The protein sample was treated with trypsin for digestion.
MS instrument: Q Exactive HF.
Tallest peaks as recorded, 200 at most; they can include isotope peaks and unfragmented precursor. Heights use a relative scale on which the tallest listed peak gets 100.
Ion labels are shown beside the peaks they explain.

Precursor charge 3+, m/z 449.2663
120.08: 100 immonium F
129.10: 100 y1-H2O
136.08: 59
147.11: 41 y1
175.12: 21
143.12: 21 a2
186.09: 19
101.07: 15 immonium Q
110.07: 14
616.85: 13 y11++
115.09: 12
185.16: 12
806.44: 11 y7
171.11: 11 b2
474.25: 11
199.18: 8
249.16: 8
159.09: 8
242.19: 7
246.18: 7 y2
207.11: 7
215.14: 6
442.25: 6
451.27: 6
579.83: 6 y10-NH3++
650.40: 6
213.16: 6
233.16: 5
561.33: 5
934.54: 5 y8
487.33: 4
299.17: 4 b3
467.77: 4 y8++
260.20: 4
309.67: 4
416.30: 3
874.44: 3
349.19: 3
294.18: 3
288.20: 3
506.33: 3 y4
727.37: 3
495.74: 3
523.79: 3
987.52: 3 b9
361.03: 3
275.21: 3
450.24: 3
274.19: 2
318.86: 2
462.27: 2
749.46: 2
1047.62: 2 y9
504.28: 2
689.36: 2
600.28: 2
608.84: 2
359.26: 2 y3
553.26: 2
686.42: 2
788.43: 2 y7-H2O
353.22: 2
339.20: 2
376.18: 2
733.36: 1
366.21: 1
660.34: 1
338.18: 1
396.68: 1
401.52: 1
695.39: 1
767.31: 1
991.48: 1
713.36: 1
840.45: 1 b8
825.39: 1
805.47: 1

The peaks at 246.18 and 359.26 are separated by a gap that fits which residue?
The separation is 113.08, consistent with leucine or isoleucine (L/I) at residue mass 113.08.

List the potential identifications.
LGQLKGNEFLVK
Probability: 99%
Alternative assignments: none found

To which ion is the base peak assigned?
The signal at m/z 120.08 is annotated immonium F: the immonium ion of phenylalanine.